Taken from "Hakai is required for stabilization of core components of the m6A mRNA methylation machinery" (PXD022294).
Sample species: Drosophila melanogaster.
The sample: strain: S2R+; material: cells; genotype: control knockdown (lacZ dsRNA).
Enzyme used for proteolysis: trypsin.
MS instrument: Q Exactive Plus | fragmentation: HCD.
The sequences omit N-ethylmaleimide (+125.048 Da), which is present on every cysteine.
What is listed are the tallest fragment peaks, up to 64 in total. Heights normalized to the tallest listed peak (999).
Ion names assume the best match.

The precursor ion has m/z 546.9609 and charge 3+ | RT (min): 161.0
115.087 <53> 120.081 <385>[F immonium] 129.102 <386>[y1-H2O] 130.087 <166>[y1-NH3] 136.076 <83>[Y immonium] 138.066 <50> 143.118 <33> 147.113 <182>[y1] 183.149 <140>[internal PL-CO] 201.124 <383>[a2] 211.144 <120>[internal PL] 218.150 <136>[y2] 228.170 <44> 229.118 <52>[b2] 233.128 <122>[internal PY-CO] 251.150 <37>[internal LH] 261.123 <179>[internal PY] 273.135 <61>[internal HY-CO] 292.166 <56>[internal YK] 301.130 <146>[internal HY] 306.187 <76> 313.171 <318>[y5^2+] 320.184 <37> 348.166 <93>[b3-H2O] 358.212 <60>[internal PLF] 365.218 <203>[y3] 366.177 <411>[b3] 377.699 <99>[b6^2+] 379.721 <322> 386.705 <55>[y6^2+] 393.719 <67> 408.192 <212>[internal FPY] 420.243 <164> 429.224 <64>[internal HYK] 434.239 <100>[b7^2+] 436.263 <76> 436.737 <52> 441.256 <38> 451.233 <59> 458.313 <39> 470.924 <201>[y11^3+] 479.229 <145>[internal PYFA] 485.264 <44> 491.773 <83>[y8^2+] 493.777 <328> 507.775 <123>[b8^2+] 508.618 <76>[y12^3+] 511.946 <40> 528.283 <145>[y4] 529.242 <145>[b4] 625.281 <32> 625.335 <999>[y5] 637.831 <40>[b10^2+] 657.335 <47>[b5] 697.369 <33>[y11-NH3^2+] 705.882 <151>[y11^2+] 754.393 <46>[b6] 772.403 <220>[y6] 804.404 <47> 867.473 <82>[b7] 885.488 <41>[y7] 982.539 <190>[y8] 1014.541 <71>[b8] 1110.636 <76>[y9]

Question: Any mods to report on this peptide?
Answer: No modifications to list.

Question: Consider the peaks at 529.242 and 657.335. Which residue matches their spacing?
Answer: The gap is 128.093, which matches lysine (K), residue mass 128.095.

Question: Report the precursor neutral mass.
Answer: Subtract 1.00728 from the m/z and multiply the result by 3: 1637.861 Da.

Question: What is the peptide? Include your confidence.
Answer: DLHYKPLFPYFAK, very high